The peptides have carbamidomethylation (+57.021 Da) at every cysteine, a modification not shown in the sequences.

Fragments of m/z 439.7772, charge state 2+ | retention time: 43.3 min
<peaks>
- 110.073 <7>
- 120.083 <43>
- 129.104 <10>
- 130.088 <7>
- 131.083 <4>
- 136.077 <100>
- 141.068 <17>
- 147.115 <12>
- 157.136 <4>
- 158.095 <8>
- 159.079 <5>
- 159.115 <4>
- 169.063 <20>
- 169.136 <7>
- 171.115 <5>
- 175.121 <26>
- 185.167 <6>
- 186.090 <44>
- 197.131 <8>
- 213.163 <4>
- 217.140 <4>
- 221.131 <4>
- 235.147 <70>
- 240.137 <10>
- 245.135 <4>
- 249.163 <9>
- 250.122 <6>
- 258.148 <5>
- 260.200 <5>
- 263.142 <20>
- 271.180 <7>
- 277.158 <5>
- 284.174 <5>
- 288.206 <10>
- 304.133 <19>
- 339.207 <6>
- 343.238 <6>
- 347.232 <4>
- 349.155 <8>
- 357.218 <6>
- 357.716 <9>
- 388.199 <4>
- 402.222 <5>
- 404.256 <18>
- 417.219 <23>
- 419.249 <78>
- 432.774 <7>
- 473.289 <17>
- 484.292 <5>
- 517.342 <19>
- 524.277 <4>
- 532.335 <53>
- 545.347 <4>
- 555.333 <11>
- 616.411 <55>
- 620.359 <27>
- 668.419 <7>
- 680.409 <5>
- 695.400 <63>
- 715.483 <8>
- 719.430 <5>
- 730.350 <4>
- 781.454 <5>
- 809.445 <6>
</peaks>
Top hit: YVVIGSIK (99%)
Formula: C42H71N9O11 | Error: +14.3 ppm | Share of listed intensity explained: 35% | Bond coverage: 7 of 7 | Organism: Carnobacterium maltaromaticum | Order not shown by the fragments: none
Labelled peaks: y1-H2O (129.10); y1-NH3 (130.09); immonium Y (136.08); y1 (147.12); a2 (235.15); internal IGS-H2O (240.14); internal IGS (258.15); y2 (260.20); b2 (263.14); y3 (347.23); internal VIGS (357.22); y4 (404.26); y5 (517.34); y6 (616.41); y7 (715.48)
Likely also present: ANYIMLR, charge 2, m/z 440.75; its peaks: y1 (175.12); b2 (186.09); y2 (288.21); b3 (349.16); y3 (419.25); y4 (532.34); y5 (695.40); y6 (809.45)

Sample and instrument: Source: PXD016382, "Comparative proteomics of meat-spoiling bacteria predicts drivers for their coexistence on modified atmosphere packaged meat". Protease: trypsin. Precursors were fragmented using HCD; instrument: Q Exactive HF-X.